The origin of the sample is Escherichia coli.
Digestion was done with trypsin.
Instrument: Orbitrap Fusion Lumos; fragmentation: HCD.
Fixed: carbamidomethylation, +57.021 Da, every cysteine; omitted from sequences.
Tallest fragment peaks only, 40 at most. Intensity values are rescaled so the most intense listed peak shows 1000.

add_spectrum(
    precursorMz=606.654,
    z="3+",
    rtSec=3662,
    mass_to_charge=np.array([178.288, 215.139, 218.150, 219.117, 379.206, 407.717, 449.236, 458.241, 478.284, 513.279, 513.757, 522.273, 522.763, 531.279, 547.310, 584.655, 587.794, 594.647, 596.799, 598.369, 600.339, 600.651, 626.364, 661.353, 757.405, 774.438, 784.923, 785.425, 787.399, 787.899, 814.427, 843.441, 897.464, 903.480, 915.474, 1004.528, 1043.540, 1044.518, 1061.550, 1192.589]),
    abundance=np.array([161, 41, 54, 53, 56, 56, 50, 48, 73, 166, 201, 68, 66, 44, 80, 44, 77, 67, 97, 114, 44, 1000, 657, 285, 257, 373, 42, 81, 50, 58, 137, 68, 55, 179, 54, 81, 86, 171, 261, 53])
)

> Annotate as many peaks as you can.
218.150 y2, 547.310 y5, 661.353 y6, 774.438 y7, 903.480 y8, 1004.528 y9, 1061.550 y10, 531.279 y10²⁺, 1192.589 y11, 596.799 y11²⁺, 513.279 b5, 626.364 b6, 757.405 b7, 379.206 b7²⁺, 814.427 b8, 407.717 b8²⁺, 915.474 b9, 458.241 b9²⁺, 1044.518 b10, 522.763 b10²⁺, 1043.540 y10-H2O, 522.273 y10-H2O²⁺, 587.794 y11-H2O²⁺, 897.464 b9-H2O, 449.236 b9-H2O²⁺, 513.757 b10-H2O²⁺, 598.369 a6, 600.651 parent-H2O³⁺

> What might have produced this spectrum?
1. RGELGIMGTELNSELAK (very strong, 99%)